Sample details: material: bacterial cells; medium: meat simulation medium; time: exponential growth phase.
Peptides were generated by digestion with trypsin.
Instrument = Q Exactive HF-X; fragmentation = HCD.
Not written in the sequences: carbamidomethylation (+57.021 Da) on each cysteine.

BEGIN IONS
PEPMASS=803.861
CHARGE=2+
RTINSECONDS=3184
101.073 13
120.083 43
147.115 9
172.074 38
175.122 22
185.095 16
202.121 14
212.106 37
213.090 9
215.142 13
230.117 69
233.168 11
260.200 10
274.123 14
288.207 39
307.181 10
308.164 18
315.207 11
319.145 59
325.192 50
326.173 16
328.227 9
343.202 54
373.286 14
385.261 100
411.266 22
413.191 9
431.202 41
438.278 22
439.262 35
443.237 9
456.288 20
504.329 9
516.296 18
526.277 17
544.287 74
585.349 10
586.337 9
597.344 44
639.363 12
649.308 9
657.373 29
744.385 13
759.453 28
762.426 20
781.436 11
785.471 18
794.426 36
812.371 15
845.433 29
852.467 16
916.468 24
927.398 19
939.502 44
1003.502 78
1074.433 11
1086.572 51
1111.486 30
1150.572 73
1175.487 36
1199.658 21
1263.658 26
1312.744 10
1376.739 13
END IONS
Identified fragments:
- 175.12: y1+ +R
- 288.21: y2+ +I
- 649.31: y5+ +MDD
- 812.37: y6+ +Y
- 927.40: y7+ +D
- 1074.43: y8+ +M(ox)
- 1175.49: y9+ +T
- 172.07: b2+ +GN
- 319.15: b3+ +F
- 1111.49: y9-CH4SO+
- 120.08: immonium F
What it could be:
1) GNFITM(ox)DYMDDIR | 0.99
Modifications: oxidation on M6
Theoretical neutral mass: 1605.6803 Da
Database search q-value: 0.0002
Organism: Brochothrix thermosphacta
Residues the ladder does not order: G1-N2, M9-D11
Apparently also in the isolation window: QTLLFSATM(ox)PDPIR/2 at m/z 803.43, with b2+ 230.12, b3+ 343.20, y3+ 385.26, b4+ 456.29, y5+ 597.34, y6+ 744.39, y7+ 845.43, y8+ 916.47, y9+ 1003.50, y10+ 1150.57, y11+ 1263.66, y12+ 1376.74